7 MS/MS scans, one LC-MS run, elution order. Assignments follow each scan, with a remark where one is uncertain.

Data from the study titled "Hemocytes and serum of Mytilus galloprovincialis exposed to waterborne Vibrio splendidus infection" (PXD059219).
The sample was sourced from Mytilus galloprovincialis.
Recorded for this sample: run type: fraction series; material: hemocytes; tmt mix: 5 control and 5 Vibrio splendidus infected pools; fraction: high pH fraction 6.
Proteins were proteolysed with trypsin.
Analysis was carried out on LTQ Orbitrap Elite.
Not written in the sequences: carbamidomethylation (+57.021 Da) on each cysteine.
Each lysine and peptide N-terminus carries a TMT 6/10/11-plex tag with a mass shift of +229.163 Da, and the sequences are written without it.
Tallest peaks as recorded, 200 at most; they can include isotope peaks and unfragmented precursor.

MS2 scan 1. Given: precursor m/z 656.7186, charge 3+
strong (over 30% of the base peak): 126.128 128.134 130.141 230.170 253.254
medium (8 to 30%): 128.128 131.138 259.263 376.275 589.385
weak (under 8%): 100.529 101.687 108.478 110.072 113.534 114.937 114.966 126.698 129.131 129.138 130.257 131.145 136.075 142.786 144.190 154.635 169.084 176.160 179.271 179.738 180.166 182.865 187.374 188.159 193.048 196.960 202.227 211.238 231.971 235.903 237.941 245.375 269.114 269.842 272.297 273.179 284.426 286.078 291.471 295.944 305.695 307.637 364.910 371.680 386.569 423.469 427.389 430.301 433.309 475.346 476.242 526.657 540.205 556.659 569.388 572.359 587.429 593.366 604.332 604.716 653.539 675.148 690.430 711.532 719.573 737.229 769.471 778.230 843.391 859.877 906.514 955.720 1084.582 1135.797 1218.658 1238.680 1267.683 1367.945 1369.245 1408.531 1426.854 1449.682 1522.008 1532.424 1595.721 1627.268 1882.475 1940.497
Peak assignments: 376.275 = y1 +K | 475.346 = y2 +V | 589.385 = y3 +N | 690.430 = y4 +T | 906.514 = y6 +SE | 1218.658 = y9 +PSQ | 587.429 = b1 +K | 572.359 = y3-NH3 | 136.075 = Y immonium | 230.170 = intact tag | 126.128 = reporter ion | 128.128 = reporter ion | 128.134 = reporter ion | 129.131 = reporter ion | 129.138 = reporter ion | 130.141 = reporter ion | 131.138 = reporter ion | 131.145 = reporter ion
Peptide call: KYPSQSETNVK
Estimated confidence: strong, 90%
Close rivals: none
Elemental formula: C79[13C]12H149N18[15N]3O26; Calculated mass: 1967.1296 Da; Precursor mass error: +2.2 ppm; Protein match: Uncharacterized protein (MGAL_10B051487, A0A8B6H1F0); Precursor neutral mass: 1967.134 Da

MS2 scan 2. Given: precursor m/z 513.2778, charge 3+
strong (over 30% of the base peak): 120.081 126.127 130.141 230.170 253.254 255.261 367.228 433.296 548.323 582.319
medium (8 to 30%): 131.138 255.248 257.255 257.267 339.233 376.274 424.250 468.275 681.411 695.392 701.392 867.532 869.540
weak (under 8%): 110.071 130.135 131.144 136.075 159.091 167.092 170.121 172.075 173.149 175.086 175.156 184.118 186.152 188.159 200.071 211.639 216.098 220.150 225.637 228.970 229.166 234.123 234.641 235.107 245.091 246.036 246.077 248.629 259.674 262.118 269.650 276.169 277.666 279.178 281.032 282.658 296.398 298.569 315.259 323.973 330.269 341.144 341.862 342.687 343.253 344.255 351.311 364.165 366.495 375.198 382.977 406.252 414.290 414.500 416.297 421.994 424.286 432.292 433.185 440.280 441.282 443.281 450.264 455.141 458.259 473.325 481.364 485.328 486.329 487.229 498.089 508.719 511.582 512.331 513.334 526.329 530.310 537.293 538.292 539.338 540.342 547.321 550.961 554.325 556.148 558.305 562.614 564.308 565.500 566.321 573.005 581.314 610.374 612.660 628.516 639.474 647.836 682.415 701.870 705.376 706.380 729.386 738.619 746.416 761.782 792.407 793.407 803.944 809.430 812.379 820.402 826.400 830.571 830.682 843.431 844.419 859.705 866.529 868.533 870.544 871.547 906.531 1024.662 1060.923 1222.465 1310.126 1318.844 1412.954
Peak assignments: 376.274 = y1 +K | 433.296 = y2 +G | 548.323 = y3 +D | 695.392 = y4 +F | 809.430 = y5 +N | 367.228 = b1 +H | 184.118 = b1²⁺ | 468.275 = b2 +T | 234.641 = b2²⁺ | 582.319 = b3 +N | 729.386 = b4 +F | 843.431 = b5 +N | 530.310 = y3-H2O | 792.407 = y5-NH3 | 450.264 = b2-H2O | 225.637 = b2-H2O²⁺ | 564.308 = b3-H2O | 282.658 = b3-H2O²⁺ | 826.400 = b5-NH3 | 339.233 = a1 | 440.280 = a2 | 554.325 = a3 | 701.392 = a4 | 216.098 = int TN | 234.123 = int NF-CO | 262.118 = int NF | 110.071 = H immonium | 120.081 = F immonium | 230.170 = intact tag | 126.127 = reporter ion | 130.135 = reporter ion | 130.141 = reporter ion | 131.138 = reporter ion | 131.144 = reporter ion | 441.282 = a2 iso1 | 793.407 = y5-NH3 iso1
Peptide call: HTNFNFDGK
Estimated confidence: very strong, 99%
Close rivals: none
Elemental formula: C64[13C]8H106N16[15N]2O19; Calculated mass: 1536.8091 Da; Precursor mass error: +1.6 ppm; Protein match: Uncharacterized protein (MGAL_10B030133, A0A8B6GHG6); Precursor neutral mass: 1536.812 Da

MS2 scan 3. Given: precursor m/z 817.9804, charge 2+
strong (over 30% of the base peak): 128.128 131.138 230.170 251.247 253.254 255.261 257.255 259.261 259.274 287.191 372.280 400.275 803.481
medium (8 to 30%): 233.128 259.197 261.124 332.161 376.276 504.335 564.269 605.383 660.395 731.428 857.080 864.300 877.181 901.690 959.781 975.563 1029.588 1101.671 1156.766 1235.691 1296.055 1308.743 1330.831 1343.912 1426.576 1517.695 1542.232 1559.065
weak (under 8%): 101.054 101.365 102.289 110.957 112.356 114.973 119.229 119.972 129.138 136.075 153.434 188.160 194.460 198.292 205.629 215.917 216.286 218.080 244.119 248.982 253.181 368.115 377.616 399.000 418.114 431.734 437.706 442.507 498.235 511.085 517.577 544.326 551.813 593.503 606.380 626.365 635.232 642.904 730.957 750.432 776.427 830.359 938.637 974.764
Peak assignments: 376.276 = y1 +K | 504.335 = y3 +GA | 605.383 = y4 +T | 803.481 = y6 +PT | 975.563 = y8 +AT | 1235.691 = y10 +PY | 287.191 = b1 +G | 400.275 = b2 +I | 660.395 = b4 +PY | 731.428 = b5 +A | 259.197 = a1 | 372.280 = a2 | 332.161 = int PYA | 136.075 = Y immonium | 230.170 = intact tag | 128.128 = reporter ion | 129.138 = reporter ion | 131.138 = reporter ion
Peptide call: GIPYATPTTGAK
Estimated confidence: very strong, 99%
Close rivals: none
Elemental formula: C69[13C]8H125N15[15N]2O21; Calculated mass: 1633.9445 Da; Precursor mass error: +1.1 ppm; Protein match: Carboxylic ester hydrolase (MGAL_10B003787, A0A8B6FDR5); Precursor neutral mass: 1633.946 Da

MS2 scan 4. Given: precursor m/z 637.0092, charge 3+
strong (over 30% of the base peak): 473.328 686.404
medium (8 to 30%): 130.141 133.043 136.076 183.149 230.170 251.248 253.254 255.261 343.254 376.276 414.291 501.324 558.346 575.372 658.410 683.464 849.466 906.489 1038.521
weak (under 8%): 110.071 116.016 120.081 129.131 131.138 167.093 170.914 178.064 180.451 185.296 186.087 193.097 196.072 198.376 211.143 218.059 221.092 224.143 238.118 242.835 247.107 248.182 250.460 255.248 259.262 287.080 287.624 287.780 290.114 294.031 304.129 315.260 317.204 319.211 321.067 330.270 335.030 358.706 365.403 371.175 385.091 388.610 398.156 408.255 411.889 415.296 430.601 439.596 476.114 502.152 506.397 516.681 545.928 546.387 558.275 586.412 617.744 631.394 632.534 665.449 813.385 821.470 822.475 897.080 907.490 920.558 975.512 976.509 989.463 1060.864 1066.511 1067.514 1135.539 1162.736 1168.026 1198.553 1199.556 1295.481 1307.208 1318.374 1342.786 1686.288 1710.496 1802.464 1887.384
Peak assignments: 376.276 = y1 +K | 473.328 = y2 +P | 586.412 = y3 +I | 683.464 = y4 +P | 343.254 = b1 +L | 414.291 = b2 +A | 501.324 = b3 +S | 558.346 = b4 +G | 686.404 = b5 +Q | 849.466 = b6 +Y | 906.489 = b7 +G | 1066.511 = b8 +C | 315.260 = a1 | 658.410 = a5 | 821.470 = a6 | 1038.521 = a8 | 183.149 = int PI-CO | 186.087 = int GQ | 193.097 = int YG-CO | 211.143 = int PI | 218.059 = int GC | 221.092 = int YG | 321.067 = int CC | 371.175 = int CPI | 133.043 = C(cam) immonium | 136.076 = Y immonium | 230.170 = intact tag | 129.131 = reporter ion | 130.141 = reporter ion | 131.138 = reporter ion | 415.296 = b2 iso1 | 822.475 = a6 iso1 | 907.490 = b7 iso1 | 1067.514 = b8 iso1
Peptide call: LASGQYGCCPIPK
Estimated confidence: very strong, 99%
Close rivals: none
Elemental formula: C78[13C]8H139N19[15N]2O23S2; Calculated mass: 1908.0003 Da; Precursor mass error: +2.9 ppm; Precursor neutral mass: 1908.006 Da

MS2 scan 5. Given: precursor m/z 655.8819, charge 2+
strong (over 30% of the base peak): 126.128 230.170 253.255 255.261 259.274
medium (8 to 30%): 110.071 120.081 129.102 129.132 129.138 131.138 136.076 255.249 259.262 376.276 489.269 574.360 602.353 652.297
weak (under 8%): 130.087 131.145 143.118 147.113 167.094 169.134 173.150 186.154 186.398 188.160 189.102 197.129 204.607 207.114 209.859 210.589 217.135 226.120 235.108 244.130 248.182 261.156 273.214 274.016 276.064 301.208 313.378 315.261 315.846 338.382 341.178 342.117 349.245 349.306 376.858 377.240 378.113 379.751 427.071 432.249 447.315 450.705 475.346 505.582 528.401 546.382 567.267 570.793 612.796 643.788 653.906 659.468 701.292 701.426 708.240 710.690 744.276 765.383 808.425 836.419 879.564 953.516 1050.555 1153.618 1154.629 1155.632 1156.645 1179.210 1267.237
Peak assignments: 376.276 = y1 +K | 475.346 = y2 +V | 546.382 = y3 +A | 659.468 = y4 +L | 377.240 = b1 +F | 652.297 = b3 +CD | 765.383 = b4 +L | 836.419 = b5 +A | 349.245 = a1 | 808.425 = a5 | 120.081 = F immonium | 230.170 = intact tag | 126.128 = reporter ion | 129.132 = reporter ion | 129.138 = reporter ion | 131.138 = reporter ion | 131.145 = reporter ion
Peptide call: FCDLAVK
Estimated confidence: strong, 90%
Close rivals: none
Elemental formula: C54[13C]8H101N11[15N]2O15S; Calculated mass: 1309.7470 Da; Precursor mass error: +1.7 ppm; Protein match: Pyruvate carboxylase (MGAL_10B041924, A0A8B6G4G5); Precursor neutral mass: 1309.749 Da

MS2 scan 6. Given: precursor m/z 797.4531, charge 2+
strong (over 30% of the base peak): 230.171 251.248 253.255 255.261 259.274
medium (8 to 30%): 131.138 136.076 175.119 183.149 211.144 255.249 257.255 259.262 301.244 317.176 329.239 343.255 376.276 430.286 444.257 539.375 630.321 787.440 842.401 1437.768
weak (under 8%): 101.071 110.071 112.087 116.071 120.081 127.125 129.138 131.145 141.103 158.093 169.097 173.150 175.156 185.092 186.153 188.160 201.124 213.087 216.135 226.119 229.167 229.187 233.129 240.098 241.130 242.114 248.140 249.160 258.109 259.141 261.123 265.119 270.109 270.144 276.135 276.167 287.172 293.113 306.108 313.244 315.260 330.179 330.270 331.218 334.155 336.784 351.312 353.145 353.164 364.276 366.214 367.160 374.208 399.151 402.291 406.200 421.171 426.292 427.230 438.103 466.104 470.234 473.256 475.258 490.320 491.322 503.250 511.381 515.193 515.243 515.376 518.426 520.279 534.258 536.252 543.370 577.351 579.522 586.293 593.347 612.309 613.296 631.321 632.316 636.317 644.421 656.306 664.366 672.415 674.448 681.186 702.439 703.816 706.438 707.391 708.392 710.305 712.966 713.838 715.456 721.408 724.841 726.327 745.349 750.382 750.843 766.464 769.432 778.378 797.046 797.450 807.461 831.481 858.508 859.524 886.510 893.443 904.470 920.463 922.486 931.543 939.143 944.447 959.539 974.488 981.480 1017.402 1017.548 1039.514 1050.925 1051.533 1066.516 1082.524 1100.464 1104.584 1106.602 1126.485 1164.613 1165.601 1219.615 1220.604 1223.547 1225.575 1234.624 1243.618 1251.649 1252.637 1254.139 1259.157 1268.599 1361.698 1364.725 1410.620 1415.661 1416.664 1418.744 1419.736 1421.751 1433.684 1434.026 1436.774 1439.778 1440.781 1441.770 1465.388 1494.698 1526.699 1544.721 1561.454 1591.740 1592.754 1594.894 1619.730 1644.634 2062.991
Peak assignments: 376.276 = y1 +K | 490.320 = y2 +N | 577.351 = y3 +S | 708.392 = y4 +M | 807.461 = y5 +V | 922.486 = y6 +D | 1051.533 = y7 +E | 1164.613 = y8 +I | 1251.649 = y9 +S | 343.255 = b1 +L | 430.286 = b2 +S | 543.370 = b3 +I | 672.415 = b4 +E | 787.440 = b5 +D | 886.510 = b6 +V | 1017.548 = b7 +M | 1104.584 = b8 +S | 904.470 = y6-H2O | 1234.624 = y9-NH3 | 769.432 = b5-H2O | 315.260 = a1 | 402.291 = a2 | 515.376 = a3 | 644.421 = a4 | 797.450 = precursor²⁺ | 230.171 = intact tag | 127.125 = reporter ion | 129.138 = reporter ion | 131.138 = reporter ion | 131.145 = reporter ion | 491.322 = y2 iso1
Peptide call: LSIEDVMSNK
Estimated confidence: strong, 90%
Close rivals: none
Elemental formula: C63[13C]8H122N14[15N]2O22S; Calculated mass: 1592.8849 Da; Precursor mass error: +4.2 ppm; Protein match: non-specific serine/threonine protein kinase (MGAL_10B001081, A0A8B6HD03); Precursor neutral mass: 1592.892 Da
Likely also present: VPLYEQFWTRPDGEPATR, charge 3, m/z 797.75; its peaks: 175.119 = y1 | 276.167 = y2 | 426.292 = b2 | 444.257 = y4 | 539.375 = b3 | 630.321 = y6 | 702.439 = b4 | 745.349 = y7 | 831.481 = b5 | 842.401 = y8 | 959.539 = b6 | 1106.602 = b7 | 2062.991 = y17

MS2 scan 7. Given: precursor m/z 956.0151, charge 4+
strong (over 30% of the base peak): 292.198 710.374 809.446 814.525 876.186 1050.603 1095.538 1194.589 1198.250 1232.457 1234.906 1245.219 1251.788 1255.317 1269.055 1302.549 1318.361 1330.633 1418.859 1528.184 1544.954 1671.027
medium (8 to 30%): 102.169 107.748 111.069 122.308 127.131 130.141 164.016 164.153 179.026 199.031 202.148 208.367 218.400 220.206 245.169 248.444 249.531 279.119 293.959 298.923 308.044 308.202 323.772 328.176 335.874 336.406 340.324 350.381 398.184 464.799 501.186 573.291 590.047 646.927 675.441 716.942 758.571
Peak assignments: 814.525 = y5 | 710.374 = b4 | 809.446 = b5 +V | 1095.538 = b8 +NDG | 127.131 = reporter ion | 130.141 = reporter ion
Peptide call: YSMVVNDGVVTALNIEPDGTGLTCSLAPEVLK
Estimated confidence: weak, 60%
Close rivals: none
Precursor neutral mass: 3820.031 Da